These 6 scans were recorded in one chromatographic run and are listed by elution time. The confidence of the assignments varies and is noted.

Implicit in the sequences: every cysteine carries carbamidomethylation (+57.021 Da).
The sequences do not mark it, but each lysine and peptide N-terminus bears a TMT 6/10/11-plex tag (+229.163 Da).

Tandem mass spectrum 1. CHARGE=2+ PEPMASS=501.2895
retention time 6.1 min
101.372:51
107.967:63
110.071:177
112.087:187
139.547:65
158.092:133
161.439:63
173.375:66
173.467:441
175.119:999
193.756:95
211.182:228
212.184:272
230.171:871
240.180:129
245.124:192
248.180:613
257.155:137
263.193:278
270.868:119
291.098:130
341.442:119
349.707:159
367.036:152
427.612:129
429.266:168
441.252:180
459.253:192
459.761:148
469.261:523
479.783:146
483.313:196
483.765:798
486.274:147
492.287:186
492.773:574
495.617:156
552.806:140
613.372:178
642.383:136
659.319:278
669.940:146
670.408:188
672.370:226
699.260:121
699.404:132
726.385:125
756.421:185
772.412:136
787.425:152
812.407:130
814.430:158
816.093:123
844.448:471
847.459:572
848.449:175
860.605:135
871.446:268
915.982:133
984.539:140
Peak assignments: no ion series assigned
Suggested sequence: unassigned

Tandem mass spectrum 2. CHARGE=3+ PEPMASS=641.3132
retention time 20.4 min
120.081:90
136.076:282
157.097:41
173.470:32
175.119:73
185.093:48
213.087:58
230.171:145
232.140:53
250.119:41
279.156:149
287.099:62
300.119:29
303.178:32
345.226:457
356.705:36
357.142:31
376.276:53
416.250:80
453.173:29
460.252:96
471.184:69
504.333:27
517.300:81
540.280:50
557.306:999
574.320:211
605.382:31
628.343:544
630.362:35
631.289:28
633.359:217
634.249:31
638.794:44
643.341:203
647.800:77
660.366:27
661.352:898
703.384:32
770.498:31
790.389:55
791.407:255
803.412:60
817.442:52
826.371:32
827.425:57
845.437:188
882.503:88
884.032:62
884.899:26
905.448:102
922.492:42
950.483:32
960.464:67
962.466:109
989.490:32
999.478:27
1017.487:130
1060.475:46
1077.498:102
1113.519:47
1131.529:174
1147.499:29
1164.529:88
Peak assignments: no ion series assigned
Suggested sequence: unassigned

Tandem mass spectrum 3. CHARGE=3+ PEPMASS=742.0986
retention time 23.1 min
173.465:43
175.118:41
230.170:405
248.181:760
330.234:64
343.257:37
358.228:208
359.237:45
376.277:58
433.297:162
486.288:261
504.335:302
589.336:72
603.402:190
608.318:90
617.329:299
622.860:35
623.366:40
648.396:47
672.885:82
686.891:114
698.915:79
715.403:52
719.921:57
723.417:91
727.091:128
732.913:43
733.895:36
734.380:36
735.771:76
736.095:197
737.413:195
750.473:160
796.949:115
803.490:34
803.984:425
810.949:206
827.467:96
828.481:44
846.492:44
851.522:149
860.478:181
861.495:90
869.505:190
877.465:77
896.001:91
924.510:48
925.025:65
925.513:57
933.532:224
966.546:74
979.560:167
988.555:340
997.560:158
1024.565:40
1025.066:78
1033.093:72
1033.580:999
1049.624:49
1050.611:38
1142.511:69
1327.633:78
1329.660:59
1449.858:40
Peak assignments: no ion series assigned
Suggested sequence: no confident match

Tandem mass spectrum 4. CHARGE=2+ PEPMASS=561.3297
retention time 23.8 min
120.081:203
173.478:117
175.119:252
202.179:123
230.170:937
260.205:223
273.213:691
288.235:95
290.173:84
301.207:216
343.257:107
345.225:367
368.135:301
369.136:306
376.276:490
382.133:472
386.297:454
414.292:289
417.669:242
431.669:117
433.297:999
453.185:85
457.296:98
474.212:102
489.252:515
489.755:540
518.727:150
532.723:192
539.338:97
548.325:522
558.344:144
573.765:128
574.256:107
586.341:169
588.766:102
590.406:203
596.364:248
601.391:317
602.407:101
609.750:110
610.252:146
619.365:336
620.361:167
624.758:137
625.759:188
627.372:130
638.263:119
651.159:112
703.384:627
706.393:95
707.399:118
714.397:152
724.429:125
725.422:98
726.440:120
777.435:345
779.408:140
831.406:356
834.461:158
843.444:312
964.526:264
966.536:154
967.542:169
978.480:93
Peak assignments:
imm. F 120.081
y1 175.119
whole tag 230.170
b1 343.257
y3 345.225
b5 777.435
y7 779.408
b6 834.461
Suggested sequence: LFTADGLR
Match confidence: 0.40
Close rivals: none

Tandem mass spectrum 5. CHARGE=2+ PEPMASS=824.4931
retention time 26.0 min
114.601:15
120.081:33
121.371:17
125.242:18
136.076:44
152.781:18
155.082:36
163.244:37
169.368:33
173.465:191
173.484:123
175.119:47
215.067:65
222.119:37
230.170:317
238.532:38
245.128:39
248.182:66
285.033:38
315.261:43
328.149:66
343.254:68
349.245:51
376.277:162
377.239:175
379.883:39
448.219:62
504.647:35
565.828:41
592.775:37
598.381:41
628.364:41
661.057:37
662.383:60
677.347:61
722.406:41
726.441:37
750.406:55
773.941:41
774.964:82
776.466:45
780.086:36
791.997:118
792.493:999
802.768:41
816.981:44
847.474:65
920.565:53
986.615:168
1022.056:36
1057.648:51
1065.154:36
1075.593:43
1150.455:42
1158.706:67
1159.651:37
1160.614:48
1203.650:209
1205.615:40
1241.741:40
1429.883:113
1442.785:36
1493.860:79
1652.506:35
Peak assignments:
whole tag 230.170
a1 315.261
b1 343.254
y1 376.277
b4-CH4SO 598.381
b4 662.383
y5 776.466
parent-CH4SO^2 792.493
y7 986.615
y8 1057.648
y9 1158.706
y10-CH4SO 1241.741
Suggested sequence: LM(ox)TAPLSAELK
Match confidence: 0.75
Close rivals: none

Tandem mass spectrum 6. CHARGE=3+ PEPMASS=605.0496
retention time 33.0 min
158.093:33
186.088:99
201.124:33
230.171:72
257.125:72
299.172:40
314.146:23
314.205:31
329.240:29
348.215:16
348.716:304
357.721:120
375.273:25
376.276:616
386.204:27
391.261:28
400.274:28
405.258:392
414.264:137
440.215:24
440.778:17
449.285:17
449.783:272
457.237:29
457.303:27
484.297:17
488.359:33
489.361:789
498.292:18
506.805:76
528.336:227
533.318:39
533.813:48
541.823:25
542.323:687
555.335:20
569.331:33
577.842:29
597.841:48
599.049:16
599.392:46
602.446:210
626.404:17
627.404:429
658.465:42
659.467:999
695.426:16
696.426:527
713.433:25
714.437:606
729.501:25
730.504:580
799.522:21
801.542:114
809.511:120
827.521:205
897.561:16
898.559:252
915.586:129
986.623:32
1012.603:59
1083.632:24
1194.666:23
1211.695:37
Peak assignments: no ion series assigned
Suggested sequence: unknown

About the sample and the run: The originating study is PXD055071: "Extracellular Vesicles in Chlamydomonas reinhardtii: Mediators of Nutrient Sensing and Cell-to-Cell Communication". Origin (species): Chlamydomonas reinhardtii. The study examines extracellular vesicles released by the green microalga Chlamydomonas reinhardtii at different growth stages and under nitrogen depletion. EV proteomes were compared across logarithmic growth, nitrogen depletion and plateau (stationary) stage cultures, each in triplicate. Experimental condition: material: extracellular vesicles from culture medium. The peptides come from proteins digested with trypsin. Fragmentation: HCD; instrument: Orbitrap Fusion.